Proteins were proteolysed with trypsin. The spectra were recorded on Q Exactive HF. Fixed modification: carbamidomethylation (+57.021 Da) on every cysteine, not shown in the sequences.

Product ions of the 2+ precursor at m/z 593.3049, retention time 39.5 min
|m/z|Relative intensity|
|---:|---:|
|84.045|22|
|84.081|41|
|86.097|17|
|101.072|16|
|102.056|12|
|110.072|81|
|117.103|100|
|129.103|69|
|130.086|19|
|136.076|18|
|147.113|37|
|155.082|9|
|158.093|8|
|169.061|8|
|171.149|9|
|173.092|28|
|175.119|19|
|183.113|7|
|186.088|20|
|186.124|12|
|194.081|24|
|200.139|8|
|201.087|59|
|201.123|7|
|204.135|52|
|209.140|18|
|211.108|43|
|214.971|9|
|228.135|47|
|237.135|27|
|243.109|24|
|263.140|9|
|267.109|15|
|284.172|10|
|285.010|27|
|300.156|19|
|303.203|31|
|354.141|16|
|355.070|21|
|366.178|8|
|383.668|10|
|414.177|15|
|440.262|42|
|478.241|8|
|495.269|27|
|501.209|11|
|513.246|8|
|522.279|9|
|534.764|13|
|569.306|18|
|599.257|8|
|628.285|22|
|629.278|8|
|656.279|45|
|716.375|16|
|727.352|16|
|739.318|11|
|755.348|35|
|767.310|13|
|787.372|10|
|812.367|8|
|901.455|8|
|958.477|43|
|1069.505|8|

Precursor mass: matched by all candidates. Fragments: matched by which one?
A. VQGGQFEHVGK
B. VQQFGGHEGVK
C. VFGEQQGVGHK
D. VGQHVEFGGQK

Best fit: A
b and y ions matched: 9 for A, 5 for B, 3 for C and 2 for D.

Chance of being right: 99%
Interpreted peaks: 110.072 [H immonium]; 129.103 [y1-18]; 204.135 [y2]; 228.135 [b2]; 211.108 [b2-17]; 958.477 [y9]; 440.262 [y4]; 84.081 [K-17 immonium]; 147.113 [y1]; 303.203 [y3]; 243.109 [internal QGG]; 84.045 [E-18 immonium]; 130.086 [y1-17]; 569.306 [y5]; 716.375 [y6]; 101.072 [Q immonium]; 414.177 [internal FEH]; 534.764 [y10-18^2]; 186.124 [y2-18]; 102.056 [E immonium]; 901.455 [y8]; 200.139 [a2]; 1069.505 [y10-17]; 513.246 [internal FEHV]; 366.178 [internal EHV]